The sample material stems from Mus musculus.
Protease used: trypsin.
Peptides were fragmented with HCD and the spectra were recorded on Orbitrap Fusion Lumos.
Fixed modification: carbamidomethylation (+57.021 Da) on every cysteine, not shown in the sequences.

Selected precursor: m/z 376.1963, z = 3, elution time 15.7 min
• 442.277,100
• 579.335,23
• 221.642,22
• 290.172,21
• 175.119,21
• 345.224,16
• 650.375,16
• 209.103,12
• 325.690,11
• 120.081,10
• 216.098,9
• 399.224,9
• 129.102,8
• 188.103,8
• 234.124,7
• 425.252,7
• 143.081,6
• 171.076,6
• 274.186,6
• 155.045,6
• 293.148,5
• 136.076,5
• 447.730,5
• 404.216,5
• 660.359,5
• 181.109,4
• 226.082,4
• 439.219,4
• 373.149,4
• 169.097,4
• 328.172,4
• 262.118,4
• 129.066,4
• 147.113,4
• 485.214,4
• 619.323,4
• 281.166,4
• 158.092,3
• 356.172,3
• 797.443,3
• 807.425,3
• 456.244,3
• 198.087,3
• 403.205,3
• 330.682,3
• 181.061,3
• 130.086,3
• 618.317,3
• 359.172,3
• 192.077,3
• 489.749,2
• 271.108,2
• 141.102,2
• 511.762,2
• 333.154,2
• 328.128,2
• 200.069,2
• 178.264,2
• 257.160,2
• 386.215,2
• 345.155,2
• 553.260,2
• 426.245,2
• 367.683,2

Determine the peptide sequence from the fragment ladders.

A precursor at m/z 376.1963 with charge 3+ means a neutral mass of 1125.567 Da.

The y ladder begins at 19.018 (water plus a proton) and is read from the C-terminus:
y1 175.119: +156.101 = R
y2 274.186: +99.067 = V
y3 345.224: +71.038 = A
y4 442.277: +97.053 = P
y5 579.335: +137.058 = H
y6 650.375: +71.040 = A
y7 797.443: +147.068 = F
Whole peptide (MH+) minus the last y ion: 329.13 = residues left unassigned

Together the steps give [329.13 Da]FAHPAVR, with each open stretch written as its mass.

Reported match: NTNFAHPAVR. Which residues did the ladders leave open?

- NTN: calculated 329.134, observed 329.13
Peptide mass: 1125.568 Da (calculated).

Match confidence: 99%
Fragment ions:
m/z 442.277: y_4
m/z 579.335: y_5
m/z 221.642: y_4^2
m/z 290.172: y_5^2
m/z 175.119: y_1
m/z 345.224: y_3
m/z 650.375: y_6
m/z 209.103: int AH
m/z 325.690: y_6^2
m/z 120.081: imm. F
m/z 216.098: b_2
m/z 399.224: y_7^2
m/z 188.103: a_2
m/z 234.124: int NF-CO
m/z 425.252: y_4-NH3
m/z 274.186: y_2
m/z 447.730: y_8-NH3^2
m/z 181.109: int AH-CO
m/z 169.097: int PA
m/z 262.118: int NF
m/z 158.092: y_1-NH3
m/z 356.172: int FAH
m/z 797.443: y_7
m/z 456.244: y_8^2
m/z 198.087: b_2-H2O
m/z 141.102: int PA-CO
m/z 333.154: int NFA
m/z 257.160: y_2-NH3